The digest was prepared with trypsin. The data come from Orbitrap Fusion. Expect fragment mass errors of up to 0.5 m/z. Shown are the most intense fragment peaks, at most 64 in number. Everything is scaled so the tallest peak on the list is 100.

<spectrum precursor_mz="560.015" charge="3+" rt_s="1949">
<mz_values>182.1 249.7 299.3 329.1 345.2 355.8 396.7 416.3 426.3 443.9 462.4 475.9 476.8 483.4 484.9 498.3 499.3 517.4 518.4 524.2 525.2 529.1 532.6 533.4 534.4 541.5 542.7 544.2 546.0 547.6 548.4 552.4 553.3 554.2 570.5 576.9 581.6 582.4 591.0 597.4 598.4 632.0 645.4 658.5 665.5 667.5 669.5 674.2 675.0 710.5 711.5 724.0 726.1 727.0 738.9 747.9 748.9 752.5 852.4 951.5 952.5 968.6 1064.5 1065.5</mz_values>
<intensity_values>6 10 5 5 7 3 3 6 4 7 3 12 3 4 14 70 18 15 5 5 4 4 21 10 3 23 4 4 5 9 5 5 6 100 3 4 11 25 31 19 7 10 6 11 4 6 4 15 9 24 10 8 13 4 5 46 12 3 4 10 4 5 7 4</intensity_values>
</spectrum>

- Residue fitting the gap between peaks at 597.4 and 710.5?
  The match is leucine or isoleucine (L/I): gap 113.1, residue mass 113.1.

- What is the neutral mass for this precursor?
  1677.023 Da, i.e. (m/z − 1.00728) × 3.

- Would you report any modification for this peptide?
  No, nothing to report.

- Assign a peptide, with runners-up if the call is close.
  QVLADKDVVIVPILR
How sure: very strong

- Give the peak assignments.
  249.7  y4++
475.9  b9-H2O++
484.9  b9++
498.3  y4+
499.3  y4+ iso1
517.4  y14+++
541.5  b10++
554.2  prec-H2O+++
591.0  b11++
597.4  y5+
598.4  y5+ iso1
669.5  y12++
710.5  y6+
711.5  y6+ iso1
726.1  y13++
951.5  b9-NH3+
952.5  b9-NH3+ iso1
968.6  b9+

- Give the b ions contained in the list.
  b9, b10 and b11.

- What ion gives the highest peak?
  The m/z 554.2 peak is prec-H2O+++, meaning the whole peptide after loss of water.

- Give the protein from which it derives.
  Uracil phosphoribosyltransferase (upp, A0AAC9QXS5), residues 65 to 79.

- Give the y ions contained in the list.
  y4, y5, y6, y12, y13 and y14.